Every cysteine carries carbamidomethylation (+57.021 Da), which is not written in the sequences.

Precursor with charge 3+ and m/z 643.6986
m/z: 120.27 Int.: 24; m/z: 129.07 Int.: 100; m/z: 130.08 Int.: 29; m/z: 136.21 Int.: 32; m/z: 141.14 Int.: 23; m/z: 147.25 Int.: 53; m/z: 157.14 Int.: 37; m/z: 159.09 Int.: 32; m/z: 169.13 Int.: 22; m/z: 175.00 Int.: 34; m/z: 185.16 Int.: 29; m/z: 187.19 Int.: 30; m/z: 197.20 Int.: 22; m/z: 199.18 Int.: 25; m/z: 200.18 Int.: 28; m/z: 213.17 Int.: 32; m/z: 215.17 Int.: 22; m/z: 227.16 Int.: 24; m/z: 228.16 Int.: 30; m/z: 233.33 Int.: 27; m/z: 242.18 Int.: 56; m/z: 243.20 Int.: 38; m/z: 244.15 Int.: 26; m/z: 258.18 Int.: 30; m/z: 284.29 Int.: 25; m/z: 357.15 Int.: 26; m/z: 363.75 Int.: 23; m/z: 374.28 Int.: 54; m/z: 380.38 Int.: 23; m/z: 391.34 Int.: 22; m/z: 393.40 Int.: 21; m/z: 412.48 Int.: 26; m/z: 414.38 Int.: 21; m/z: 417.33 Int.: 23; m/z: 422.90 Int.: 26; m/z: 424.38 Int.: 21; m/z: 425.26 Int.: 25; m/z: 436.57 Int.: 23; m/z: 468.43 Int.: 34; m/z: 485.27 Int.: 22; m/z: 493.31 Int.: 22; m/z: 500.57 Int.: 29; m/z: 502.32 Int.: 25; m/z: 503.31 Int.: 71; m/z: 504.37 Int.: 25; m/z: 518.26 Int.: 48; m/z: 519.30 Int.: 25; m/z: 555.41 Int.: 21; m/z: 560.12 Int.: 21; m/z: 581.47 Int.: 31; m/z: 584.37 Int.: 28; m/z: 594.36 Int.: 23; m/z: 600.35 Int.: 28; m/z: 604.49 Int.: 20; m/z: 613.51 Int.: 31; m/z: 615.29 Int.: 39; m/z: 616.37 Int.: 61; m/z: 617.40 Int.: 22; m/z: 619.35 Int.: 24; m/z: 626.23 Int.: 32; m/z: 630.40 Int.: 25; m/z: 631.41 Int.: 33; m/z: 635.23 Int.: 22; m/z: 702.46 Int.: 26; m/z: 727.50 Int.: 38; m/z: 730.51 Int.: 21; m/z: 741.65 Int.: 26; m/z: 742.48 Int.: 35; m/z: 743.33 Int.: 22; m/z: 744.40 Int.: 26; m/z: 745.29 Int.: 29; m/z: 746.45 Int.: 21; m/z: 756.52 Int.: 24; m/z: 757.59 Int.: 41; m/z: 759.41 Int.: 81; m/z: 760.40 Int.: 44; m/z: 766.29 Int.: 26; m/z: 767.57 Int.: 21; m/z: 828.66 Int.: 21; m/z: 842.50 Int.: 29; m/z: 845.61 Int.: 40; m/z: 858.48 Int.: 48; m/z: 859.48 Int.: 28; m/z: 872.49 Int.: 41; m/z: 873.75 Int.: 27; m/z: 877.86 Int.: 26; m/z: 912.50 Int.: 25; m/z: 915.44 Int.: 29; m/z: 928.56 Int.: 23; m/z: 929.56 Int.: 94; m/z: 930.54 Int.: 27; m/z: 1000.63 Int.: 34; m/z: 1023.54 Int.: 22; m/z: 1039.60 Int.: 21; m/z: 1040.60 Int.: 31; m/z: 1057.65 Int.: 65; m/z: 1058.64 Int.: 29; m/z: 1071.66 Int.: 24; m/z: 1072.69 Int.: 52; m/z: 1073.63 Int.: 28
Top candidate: IKLFEQIQANQLENLK
Confidence in the match: 99%
PTMs: none
Theoretical neutral mass: 1928.0731 Da
Matched intensity: 32%
Protein's organism: Arabidopsis thaliana
Matched peaks:
ion	m/z
y8	929.56
b6	759.41
y4	503.31
y9	1057.65
y5	616.37
b2	242.18
y3	374.28
y1	147.25
y7	858.48
b6 M+1	760.40
b7	872.49
b6-NH3	742.48
b8	1000.63
b5	631.41
y9 M+1	1058.64
y7 M+1	859.48
y8 M+1	930.54
y6	744.40
b4	502.32
y4 M+1	504.37
b9	1071.66
b6 2+	380.38
y5 M+1	617.40
y4-H2O or b4-NH3	485.27

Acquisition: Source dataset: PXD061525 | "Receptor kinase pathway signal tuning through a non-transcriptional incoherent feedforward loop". Sample: Arabidopsis thaliana. Sample conditions: treatment: mock; material: seedlings; time: 2 h treatment; extract: anti-GFP immunoprecipitate, MAKR5 gel band 60-100 kDa. enzyme=trypsin. Run on Orbitrap Fusion. Fragments were measured at unit resolution, so match them within 0.5 m/z.